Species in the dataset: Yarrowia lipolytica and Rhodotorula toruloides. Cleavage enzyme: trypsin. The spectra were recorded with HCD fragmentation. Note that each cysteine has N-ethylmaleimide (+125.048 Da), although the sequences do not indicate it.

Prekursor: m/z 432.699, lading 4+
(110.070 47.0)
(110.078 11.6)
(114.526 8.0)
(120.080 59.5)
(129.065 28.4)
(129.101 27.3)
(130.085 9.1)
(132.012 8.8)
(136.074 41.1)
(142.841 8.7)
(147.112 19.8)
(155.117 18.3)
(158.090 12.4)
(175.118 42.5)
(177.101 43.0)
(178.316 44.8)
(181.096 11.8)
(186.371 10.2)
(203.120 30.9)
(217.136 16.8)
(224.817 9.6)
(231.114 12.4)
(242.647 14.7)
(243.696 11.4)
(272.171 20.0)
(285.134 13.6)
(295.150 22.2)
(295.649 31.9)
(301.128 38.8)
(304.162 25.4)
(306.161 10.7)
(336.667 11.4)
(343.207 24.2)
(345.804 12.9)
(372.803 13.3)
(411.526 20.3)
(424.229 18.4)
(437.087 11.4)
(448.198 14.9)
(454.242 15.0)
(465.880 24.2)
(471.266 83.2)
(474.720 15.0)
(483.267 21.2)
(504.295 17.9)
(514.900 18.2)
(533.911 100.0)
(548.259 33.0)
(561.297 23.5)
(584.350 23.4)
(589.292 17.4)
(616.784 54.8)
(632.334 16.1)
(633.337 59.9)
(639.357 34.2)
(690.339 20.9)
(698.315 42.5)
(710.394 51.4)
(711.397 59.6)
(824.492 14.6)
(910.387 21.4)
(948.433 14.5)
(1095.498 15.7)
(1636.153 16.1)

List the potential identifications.
- GAGFYHFSGNEEERK (99%)

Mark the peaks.
ion	m/z
y13+++	533.911
immonium F	120.080
y10++	616.784
immonium H	110.070
y11++	698.315
immonium Y	136.074
y9++	548.259
b2+	129.065
y1-H2O+	129.101
y11+++	465.880
y4+	561.297
y5+	690.339
y10+++	411.526
y1+	147.112
y12+++	514.900
y9+	1095.498
y8++	474.720
int. FYH	448.198
y8+	948.433
a3+	158.090
y5-H2O++	336.667
y1-NH3+	130.085

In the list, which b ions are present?
b2.

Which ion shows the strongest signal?
At m/z 533.911: y13+++, corresponding to the last 13 residues (GFYHFSGNEEERK), charge 3+.